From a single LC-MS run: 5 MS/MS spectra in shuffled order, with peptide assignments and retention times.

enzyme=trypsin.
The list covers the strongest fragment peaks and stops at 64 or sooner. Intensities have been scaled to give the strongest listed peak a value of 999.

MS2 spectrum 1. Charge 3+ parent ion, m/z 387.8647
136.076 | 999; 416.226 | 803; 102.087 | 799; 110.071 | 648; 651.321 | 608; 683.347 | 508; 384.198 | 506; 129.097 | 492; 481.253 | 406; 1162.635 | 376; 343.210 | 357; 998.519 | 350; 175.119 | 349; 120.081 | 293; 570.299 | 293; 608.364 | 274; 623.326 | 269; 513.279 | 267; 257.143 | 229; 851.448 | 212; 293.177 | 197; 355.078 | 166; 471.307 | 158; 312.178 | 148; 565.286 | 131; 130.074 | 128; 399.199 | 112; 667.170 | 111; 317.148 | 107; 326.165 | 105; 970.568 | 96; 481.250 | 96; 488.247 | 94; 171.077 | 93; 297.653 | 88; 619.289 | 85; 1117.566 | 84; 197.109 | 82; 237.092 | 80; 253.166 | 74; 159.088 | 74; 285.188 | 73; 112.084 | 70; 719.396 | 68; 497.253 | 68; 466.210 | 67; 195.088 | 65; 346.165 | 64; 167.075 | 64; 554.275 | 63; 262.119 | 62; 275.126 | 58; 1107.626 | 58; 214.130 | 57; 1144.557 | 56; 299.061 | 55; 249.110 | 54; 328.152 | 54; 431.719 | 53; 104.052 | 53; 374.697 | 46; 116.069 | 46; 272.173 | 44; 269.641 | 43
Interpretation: YFNEHKPAR [firm, 99%]
Peak labels:
136.076 | 999 imm(Y); 416.226 | 803 none; 102.087 | 799 none; 110.071 | 648 imm(H); 651.321 | 608 none; 683.347 | 508 none; 384.198 | 506 none; 129.097 | 492 none; 481.253 | 406 none; 1162.635 | 376 none; 343.210 | 357 y3; 998.519 | 350 y8; 175.119 | 349 y1; 120.081 | 293 imm(F); 570.299 | 293 none; 608.364 | 274 y5; 623.326 | 269 none; 513.279 | 267 none; 257.143 | 229 none; 851.448 | 212 y7; 293.177 | 197 none; 355.078 | 166 none; 471.307 | 158 y4; 312.178 | 148 none; 565.286 | 131 none; 130.074 | 128 none; 399.199 | 112 none; 667.170 | 111 none; 317.148 | 107 none; 326.165 | 105 none; 970.568 | 96 none; 481.250 | 96 none; 488.247 | 94 none; 171.077 | 93 none; 297.653 | 88 none; 619.289 | 85 none; 1117.566 | 84 none; 197.109 | 82 none; 237.092 | 80 none; 253.166 | 74 none; 159.088 | 74 none; 285.188 | 73 none; 112.084 | 70 none; 719.396 | 68 y6-H2O; 497.253 | 68 none; 466.210 | 67 none; 195.088 | 65 none; 346.165 | 64 none; 167.075 | 64 none; 554.275 | 63 none; 262.119 | 62 none; 275.126 | 58 none; 1107.626 | 58 none; 214.130 | 57 none; 1144.557 | 56 none; 299.061 | 55 none; 249.110 | 54 none; 328.152 | 54 none; 431.719 | 53 none; 104.052 | 53 none; 374.697 | 46 none; 116.069 | 46 none; 272.173 | 44 none; 269.641 | 43 none
RT (min): 4.2

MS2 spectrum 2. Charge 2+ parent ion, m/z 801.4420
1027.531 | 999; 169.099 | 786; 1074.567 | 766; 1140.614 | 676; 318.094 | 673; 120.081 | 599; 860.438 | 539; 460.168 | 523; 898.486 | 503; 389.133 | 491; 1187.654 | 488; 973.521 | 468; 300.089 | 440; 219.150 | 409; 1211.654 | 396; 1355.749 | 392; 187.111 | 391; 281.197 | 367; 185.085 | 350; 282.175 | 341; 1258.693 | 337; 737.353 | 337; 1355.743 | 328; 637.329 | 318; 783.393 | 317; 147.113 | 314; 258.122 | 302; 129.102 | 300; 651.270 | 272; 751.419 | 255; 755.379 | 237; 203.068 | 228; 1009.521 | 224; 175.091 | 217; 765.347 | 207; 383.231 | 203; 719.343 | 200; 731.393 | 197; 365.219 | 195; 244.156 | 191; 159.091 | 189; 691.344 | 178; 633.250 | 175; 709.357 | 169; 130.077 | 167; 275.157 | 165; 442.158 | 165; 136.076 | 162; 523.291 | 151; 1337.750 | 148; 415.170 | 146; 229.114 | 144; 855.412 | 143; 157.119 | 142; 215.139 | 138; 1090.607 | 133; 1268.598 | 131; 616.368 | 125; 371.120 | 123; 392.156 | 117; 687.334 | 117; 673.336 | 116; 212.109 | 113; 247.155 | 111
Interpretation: FVPALTIEDNLLEK [good, 90%]
Peak labels:
1027.531 | 999 none; 169.099 | 786 none; 1074.567 | 766 y9; 1140.614 | 676 none; 318.094 | 673 none; 120.081 | 599 imm(F); 860.438 | 539 y7; 460.168 | 523 none; 898.486 | 503 none; 389.133 | 491 none; 1187.654 | 488 y10; 973.521 | 468 y8; 300.089 | 440 none; 219.150 | 409 a2; 1211.654 | 396 none; 1355.749 | 392 none; 187.111 | 391 none; 281.197 | 367 none; 185.085 | 350 none; 282.175 | 341 none; 1258.693 | 337 y11; 737.353 | 337 none; 1355.743 | 328 y12; 637.329 | 318 none; 783.393 | 317 none; 147.113 | 314 y1; 258.122 | 302 none; 129.102 | 300 y1-H2O; 651.270 | 272 none; 751.419 | 255 none; 755.379 | 237 none; 203.068 | 228 none; 1009.521 | 224 none; 175.091 | 217 none; 765.347 | 207 none; 383.231 | 203 int PALT; 719.343 | 200 none; 731.393 | 197 y6; 365.219 | 195 none; 244.156 | 191 none; 159.091 | 189 none; 691.344 | 178 none; 633.250 | 175 none; 709.357 | 169 none; 130.077 | 167 none; 275.157 | 165 none; 442.158 | 165 none; 136.076 | 162 none; 523.291 | 151 none; 1337.750 | 148 none; 415.170 | 146 none; 229.114 | 144 none; 855.412 | 143 none; 157.119 | 142 none; 215.139 | 138 none; 1090.607 | 133 none; 1268.598 | 131 none; 616.368 | 125 y5; 371.120 | 123 none; 392.156 | 117 none; 687.334 | 117 none; 673.336 | 116 none; 212.109 | 113 none; 247.155 | 111 none
RT (min): 62.5

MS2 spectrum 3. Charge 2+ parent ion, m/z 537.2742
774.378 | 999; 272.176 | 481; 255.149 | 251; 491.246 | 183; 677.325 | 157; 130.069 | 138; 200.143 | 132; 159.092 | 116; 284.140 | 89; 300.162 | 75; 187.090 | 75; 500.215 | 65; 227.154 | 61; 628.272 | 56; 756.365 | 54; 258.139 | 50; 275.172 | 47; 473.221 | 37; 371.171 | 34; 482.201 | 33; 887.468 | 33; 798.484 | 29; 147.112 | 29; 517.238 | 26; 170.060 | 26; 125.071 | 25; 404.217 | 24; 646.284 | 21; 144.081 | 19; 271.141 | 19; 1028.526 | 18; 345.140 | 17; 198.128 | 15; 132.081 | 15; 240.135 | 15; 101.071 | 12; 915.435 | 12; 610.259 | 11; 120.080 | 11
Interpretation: WLPWSEQK [firm, 99%]
Peak labels:
774.378 | 999 y6; 272.176 | 481 a2; 255.149 | 251 none; 491.246 | 183 y4; 677.325 | 157 y5; 130.069 | 138 none; 200.143 | 132 none; 159.092 | 116 imm(W); 284.140 | 89 int PW; 300.162 | 75 none; 187.090 | 75 none; 500.215 | 65 int PWSE; 227.154 | 61 none; 628.272 | 56 int PWSEQ; 756.365 | 54 y6-H2O; 258.139 | 50 none; 275.172 | 47 y2; 473.221 | 37 none; 371.171 | 34 int PWS; 482.201 | 33 none; 887.468 | 33 y7; 798.484 | 29 none; 147.112 | 29 y1; 517.238 | 26 none; 170.060 | 26 none; 125.071 | 25 none; 404.217 | 24 y3; 646.284 | 21 none; 144.081 | 19 none; 271.141 | 19 none; 1028.526 | 18 none; 345.140 | 17 int SEQ; 198.128 | 15 none; 132.081 | 15 none; 240.135 | 15 none; 101.071 | 12 imm(Q); 915.435 | 12 none; 610.259 | 11 none; 120.080 | 11 none
RT (min): 39.4

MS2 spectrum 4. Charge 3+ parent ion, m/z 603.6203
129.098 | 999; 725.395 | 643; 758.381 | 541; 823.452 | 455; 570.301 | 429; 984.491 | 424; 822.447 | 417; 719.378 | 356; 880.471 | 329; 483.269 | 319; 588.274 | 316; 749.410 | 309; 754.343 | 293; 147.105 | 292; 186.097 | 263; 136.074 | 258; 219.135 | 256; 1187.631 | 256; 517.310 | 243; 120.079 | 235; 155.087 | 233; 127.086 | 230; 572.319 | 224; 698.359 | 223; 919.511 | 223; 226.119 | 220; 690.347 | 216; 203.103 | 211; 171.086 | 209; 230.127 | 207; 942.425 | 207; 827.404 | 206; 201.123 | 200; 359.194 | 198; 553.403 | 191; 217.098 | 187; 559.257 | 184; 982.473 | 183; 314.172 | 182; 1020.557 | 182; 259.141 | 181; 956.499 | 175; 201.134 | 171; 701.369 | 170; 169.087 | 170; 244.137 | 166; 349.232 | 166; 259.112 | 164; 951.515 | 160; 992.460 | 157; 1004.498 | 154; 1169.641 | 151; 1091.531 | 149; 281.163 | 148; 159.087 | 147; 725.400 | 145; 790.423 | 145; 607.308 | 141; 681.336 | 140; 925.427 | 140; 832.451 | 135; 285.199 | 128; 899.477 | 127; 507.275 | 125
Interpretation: TKYDVM(+15.99)IDEQSPRPN [firm, 99%]
Peak labels:
129.098 | 999 none; 725.395 | 643 none; 758.381 | 541 none; 823.452 | 455 none; 570.301 | 429 y5; 984.491 | 424 none; 822.447 | 417 none; 719.378 | 356 none; 880.471 | 329 none; 483.269 | 319 y4; 588.274 | 316 none; 749.410 | 309 none; 754.343 | 293 b6; 147.105 | 292 none; 186.097 | 263 none; 136.074 | 258 imm(Y); 219.135 | 256 none; 1187.631 | 256 none; 517.310 | 243 none; 120.079 | 235 none; 155.087 | 233 none; 127.086 | 230 none; 572.319 | 224 none; 698.359 | 223 y6; 919.511 | 223 none; 226.119 | 220 none; 690.347 | 216 b6-CH4SO; 203.103 | 211 none; 171.086 | 209 none; 230.127 | 207 none; 942.425 | 207 y8; 827.404 | 206 y7; 201.123 | 200 none; 359.194 | 198 none; 553.403 | 191 none; 217.098 | 187 none; 559.257 | 184 none; 982.473 | 183 none; 314.172 | 182 none; 1020.557 | 182 none; 259.141 | 181 none; 956.499 | 175 none; 201.134 | 171 none; 701.369 | 170 none; 169.087 | 170 none; 244.137 | 166 none; 349.232 | 166 none; 259.112 | 164 none; 951.515 | 160 none; 992.460 | 157 none; 1004.498 | 154 none; 1169.641 | 151 none; 1091.531 | 149 none; 281.163 | 148 none; 159.087 | 147 none; 725.400 | 145 none; 790.423 | 145 none; 607.308 | 141 b5; 681.336 | 140 y6-NH3; 925.427 | 140 none; 832.451 | 135 none; 285.199 | 128 none; 899.477 | 127 none; 507.275 | 125 none
RT (min): 10.5

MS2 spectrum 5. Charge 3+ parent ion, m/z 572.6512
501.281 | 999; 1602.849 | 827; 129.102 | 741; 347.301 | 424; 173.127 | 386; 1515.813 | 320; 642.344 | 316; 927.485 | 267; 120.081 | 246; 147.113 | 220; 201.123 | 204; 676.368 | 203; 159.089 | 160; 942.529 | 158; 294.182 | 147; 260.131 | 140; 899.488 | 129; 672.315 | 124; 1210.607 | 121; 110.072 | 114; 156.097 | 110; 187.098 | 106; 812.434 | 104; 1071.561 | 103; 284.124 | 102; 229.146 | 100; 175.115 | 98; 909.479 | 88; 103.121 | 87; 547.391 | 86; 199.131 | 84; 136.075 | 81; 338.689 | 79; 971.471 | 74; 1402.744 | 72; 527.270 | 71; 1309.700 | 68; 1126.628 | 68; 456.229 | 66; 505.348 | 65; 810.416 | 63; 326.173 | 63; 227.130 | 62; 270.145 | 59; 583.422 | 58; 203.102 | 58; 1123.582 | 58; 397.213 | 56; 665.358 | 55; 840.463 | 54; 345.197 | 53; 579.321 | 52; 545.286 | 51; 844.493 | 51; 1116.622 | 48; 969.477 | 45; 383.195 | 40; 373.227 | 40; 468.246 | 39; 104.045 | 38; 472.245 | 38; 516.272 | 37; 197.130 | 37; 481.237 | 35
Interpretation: ISLDRPTGSLPGEVFK [firm, 99%]
Peak labels:
501.281 | 999 none; 1602.849 | 827 y15; 129.102 | 741 y1-H2O; 347.301 | 424 none; 173.127 | 386 a2; 1515.813 | 320 y14; 642.344 | 316 none; 927.485 | 267 b9; 120.081 | 246 imm(F); 147.113 | 220 y1; 201.123 | 204 b2; 676.368 | 203 y6; 159.089 | 160 none; 942.529 | 158 none; 294.182 | 147 y2; 260.131 | 140 none; 899.488 | 129 none; 672.315 | 124 none; 1210.607 | 121 none; 110.072 | 114 none; 156.097 | 110 none; 187.098 | 106 none; 812.434 | 104 none; 1071.561 | 103 none; 284.124 | 102 int PGE; 229.146 | 100 none; 175.115 | 98 none; 909.479 | 88 b9-H2O; 103.121 | 87 none; 547.391 | 86 none; 199.131 | 84 none; 136.075 | 81 none; 338.689 | 79 y6²⁺; 971.471 | 74 none; 1402.744 | 72 y13; 527.270 | 71 none; 1309.700 | 68 none; 1126.628 | 68 none; 456.229 | 66 none; 505.348 | 65 none; 810.416 | 63 none; 326.173 | 63 none; 227.130 | 62 none; 270.145 | 59 none; 583.422 | 58 none; 203.102 | 58 none; 1123.582 | 58 none; 397.213 | 56 none; 665.358 | 55 b6-NH3; 840.463 | 54 b8; 345.197 | 53 none; 579.321 | 52 y5; 545.286 | 51 none; 844.493 | 51 none; 1116.622 | 48 none; 969.477 | 45 none; 383.195 | 40 int PGEV; 373.227 | 40 none; 468.246 | 39 y13³⁺; 104.045 | 38 none; 472.245 | 38 none; 516.272 | 37 none; 197.130 | 37 y3²⁺; 481.237 | 35 none
RT (min): 37.4